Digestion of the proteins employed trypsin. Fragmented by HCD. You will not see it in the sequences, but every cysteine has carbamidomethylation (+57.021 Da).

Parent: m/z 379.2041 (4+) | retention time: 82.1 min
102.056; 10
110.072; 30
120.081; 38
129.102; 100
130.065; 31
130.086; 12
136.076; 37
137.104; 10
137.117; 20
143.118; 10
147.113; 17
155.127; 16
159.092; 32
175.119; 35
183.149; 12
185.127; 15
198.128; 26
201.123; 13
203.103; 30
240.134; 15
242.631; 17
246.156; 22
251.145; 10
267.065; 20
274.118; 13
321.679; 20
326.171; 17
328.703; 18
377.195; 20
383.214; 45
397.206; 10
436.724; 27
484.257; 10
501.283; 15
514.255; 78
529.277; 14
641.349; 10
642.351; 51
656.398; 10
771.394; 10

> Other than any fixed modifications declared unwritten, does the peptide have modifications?
No modification to report.

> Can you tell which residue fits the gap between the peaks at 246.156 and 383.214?
The gap equals 137.058 and corresponds to histidine (H), which has a residue mass of 137.059.

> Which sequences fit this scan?
KVDWLTEKMHAR
Confidence in the match: high

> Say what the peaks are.
102.056 immonium E, 110.072 immonium H, 159.092 immonium W, 175.119 y1, 246.156 y2, 326.171 b3-NH3, 377.195 y6-H2O 2+, 383.214 y3, 484.257 y8-H2O 2+, 501.283 a4, 514.255 y4, 529.277 b4, 771.394 y6

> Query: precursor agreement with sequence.
Expected m/z 379.2041; deviation +0.1 ppm.

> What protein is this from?
Eukaryotic initiation factor 4A-I (EIF4A1, P60842), residues 284 to 295; number of other genes with the same peptide: 1.

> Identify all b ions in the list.
b4.

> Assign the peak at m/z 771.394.
The peak at m/z 771.394 is the ion y6, which here means the last 6 residues (EKMHAR), charge 1+.